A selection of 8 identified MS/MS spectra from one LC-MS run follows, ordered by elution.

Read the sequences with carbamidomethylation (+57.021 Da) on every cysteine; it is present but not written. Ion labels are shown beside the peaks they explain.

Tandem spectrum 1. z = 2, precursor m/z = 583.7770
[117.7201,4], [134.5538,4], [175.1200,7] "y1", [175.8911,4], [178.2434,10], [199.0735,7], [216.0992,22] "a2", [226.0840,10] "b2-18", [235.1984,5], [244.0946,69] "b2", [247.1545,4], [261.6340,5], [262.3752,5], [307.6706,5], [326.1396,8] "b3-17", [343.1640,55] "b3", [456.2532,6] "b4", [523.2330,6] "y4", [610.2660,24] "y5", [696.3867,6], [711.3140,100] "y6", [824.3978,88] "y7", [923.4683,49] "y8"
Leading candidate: NEVITSTSCR [0.99]
PTMs: only the fixed ones
Molecular formula: C45H79N15O19S
Theoretical neutral mass: 1165.5397 Da
Matched intensity: 88%
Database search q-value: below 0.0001
Taxon: Caenorhabditis elegans
Neutral mass: 1165.539 Da

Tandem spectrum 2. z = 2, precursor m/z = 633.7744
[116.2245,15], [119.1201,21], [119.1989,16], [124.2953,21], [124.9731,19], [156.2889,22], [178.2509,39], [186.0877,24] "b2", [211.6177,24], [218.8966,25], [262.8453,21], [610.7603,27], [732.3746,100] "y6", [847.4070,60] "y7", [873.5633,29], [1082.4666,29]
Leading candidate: GQSM[+15.9949]DPSSWQK [0.90]
PTMs: oxidation on M4
Molecular formula: C52H79N15O20S
Theoretical neutral mass: 1265.5347 Da
Matched intensity: 38%
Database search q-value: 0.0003
Taxon: Caenorhabditis elegans
Neutral mass: 1265.534 Da

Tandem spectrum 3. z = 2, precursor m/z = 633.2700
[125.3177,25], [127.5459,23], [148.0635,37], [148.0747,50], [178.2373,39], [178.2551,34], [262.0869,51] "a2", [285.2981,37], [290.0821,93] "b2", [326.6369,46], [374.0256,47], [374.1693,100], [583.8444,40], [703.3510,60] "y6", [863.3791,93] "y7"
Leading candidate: CEICPTCPTK [0.90]
PTMs: only the fixed ones
Molecular formula: C50H84N14O18S3
Theoretical neutral mass: 1264.5250 Da
Matched intensity: 38%
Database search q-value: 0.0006
Taxon: Caenorhabditis elegans
Neutral mass: 1264.525 Da

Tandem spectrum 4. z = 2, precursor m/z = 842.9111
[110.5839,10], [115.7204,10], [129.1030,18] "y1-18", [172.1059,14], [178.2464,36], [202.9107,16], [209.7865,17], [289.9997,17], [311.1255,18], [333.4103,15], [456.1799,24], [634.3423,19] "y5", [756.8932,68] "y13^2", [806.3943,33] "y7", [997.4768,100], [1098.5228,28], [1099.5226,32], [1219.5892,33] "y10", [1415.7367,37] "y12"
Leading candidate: DGPPVWNIGDEETKK [0.90]
PTMs: none
Molecular formula: C74H113N19O26
Theoretical neutral mass: 1683.8104 Da
Matched intensity: 38%
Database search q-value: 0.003
Taxon: Caenorhabditis elegans
Neutral mass: 1683.808 Da

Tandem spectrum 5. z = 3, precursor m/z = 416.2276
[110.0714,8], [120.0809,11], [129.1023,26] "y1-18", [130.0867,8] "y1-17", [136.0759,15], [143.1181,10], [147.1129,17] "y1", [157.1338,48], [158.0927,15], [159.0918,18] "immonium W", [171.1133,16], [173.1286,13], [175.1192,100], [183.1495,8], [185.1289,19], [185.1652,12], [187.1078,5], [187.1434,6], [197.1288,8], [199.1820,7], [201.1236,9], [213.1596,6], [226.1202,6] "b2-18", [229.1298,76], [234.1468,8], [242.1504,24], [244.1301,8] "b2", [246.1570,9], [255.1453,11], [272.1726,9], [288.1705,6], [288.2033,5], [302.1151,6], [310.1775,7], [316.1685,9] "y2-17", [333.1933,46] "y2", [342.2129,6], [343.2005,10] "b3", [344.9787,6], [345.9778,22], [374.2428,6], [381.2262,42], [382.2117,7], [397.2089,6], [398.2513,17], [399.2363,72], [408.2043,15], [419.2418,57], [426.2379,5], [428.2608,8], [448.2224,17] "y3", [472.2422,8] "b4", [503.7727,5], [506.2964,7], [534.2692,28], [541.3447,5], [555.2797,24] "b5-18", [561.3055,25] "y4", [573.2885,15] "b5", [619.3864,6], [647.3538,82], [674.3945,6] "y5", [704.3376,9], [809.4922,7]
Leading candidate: KDVETILDWK [0.99]
PTMs: none
Molecular formula: C57H91N13O18
Theoretical neutral mass: 1245.6605 Da
Matched intensity: 21%
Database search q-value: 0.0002
Taxon: Caenorhabditis elegans
Neutral mass: 1245.661 Da

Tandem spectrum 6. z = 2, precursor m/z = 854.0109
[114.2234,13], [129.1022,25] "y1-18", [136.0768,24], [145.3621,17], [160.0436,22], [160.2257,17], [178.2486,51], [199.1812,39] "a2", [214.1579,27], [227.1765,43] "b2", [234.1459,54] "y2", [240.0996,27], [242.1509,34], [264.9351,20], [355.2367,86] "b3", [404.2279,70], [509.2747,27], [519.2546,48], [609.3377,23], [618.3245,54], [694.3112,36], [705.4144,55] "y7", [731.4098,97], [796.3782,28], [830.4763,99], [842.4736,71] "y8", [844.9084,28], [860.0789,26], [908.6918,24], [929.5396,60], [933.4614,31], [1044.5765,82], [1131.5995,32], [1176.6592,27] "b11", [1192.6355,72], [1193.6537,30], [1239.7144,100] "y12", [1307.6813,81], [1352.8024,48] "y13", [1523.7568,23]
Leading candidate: LIQIGNLIHSSVVVSK [0.90]
PTMs: none
Molecular formula: C77H135N21O22
Theoretical neutral mass: 1706.0091 Da
Matched intensity: 31%
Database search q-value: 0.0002
Taxon: Caenorhabditis elegans
Neutral mass: 1706.007 Da
Probably mixed in: AAEQDFDVVLVDTAGR [z=2] - y4 404.2279, y5 519.2546, y6 618.3245, y7 731.4098, y8 830.4763, y9 929.5396, y10 1044.5765

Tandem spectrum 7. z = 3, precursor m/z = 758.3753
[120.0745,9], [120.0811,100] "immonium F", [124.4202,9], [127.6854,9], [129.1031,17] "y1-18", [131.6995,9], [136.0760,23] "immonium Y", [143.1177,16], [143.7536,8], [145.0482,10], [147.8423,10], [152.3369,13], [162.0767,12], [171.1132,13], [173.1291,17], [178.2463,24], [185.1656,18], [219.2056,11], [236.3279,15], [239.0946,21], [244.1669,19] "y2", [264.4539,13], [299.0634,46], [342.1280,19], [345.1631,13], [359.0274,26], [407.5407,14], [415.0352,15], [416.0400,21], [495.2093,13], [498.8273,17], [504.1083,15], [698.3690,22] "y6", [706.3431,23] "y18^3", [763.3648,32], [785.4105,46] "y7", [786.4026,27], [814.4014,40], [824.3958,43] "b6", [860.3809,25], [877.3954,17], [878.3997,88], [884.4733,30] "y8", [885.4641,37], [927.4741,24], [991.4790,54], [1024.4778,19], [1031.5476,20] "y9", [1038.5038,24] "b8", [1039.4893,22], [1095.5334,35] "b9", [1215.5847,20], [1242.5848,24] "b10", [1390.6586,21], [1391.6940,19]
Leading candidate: RDIFYEVDGFFVSPEDLPK [0.90]
PTMs: none
Molecular formula: C107H153N23O32
Theoretical neutral mass: 2272.1052 Da
Matched intensity: 33%
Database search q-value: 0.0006
Neutral mass: 2272.104 Da

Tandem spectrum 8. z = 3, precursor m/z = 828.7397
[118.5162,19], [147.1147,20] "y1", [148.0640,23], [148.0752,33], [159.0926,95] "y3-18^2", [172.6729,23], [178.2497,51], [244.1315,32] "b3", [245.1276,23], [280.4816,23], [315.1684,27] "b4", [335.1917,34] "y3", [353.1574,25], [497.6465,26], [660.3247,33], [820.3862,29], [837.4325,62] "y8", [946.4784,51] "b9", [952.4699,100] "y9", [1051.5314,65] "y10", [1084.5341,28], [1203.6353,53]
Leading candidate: SVGALWFNAAETWVDTQSSVTSK [0.90]
PTMs: none
Molecular formula: C111H166N28O37
Theoretical neutral mass: 2483.1969 Da
Matched intensity: 56%
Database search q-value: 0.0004
Taxon: Caenorhabditis elegans
Neutral mass: 2483.197 Da

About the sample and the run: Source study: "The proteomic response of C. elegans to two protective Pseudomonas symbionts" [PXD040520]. Sample species: Caenorhabditis elegans. Sample conditions: material: whole body; genotype: wild type; treatment: Pseudomonas lurida MYb11; time: 12 h post L4 (young adult); medium: peptone-free medium plates. Digest: trypsin. The peptide ions were fragmented by HCD; the mass spectrometer was Orbitrap Fusion Lumos.